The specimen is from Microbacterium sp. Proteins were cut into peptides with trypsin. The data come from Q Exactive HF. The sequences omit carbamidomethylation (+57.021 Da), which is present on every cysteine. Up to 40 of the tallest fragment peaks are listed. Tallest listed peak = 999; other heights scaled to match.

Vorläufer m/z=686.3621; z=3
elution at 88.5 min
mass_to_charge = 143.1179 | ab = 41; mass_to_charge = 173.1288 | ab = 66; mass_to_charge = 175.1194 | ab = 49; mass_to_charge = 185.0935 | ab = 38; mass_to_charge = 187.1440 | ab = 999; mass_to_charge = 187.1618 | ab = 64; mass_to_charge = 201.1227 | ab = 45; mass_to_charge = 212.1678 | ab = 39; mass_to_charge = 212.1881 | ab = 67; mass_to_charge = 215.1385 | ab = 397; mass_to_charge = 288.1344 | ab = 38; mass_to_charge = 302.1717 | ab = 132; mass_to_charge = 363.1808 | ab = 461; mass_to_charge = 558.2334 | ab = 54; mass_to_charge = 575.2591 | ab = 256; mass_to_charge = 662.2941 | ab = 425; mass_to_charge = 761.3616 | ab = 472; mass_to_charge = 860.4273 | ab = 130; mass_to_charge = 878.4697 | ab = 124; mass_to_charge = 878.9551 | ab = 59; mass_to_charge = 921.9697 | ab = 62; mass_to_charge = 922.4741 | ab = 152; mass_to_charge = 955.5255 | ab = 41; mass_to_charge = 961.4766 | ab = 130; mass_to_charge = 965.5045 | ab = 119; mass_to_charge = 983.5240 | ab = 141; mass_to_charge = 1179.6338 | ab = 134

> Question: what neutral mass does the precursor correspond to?
A neutral mass of 2056.064 Da follows from (m/z − 1.00728) × 3.

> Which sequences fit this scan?
TLSPADREILTVVSPDMGR
Reliability: 99%

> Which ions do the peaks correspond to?
m/z 173.13: int(LS-CO)
m/z 175.12: y1
m/z 185.09: int(SP)
m/z 187.14: a2
m/z 201.12: int(LS)
m/z 215.14: b2
m/z 288.13: y5^2
m/z 302.17: b3
m/z 363.18: y3
m/z 558.23: y5-NH3
m/z 575.26: y5
m/z 662.29: y6
m/z 761.36: y7
m/z 860.43: y8
m/z 921.97: y17^2
m/z 955.53: a9
m/z 961.48: y9
m/z 965.50: b9-H2O
m/z 983.52: b9
m/z 1179.63: b11-H2O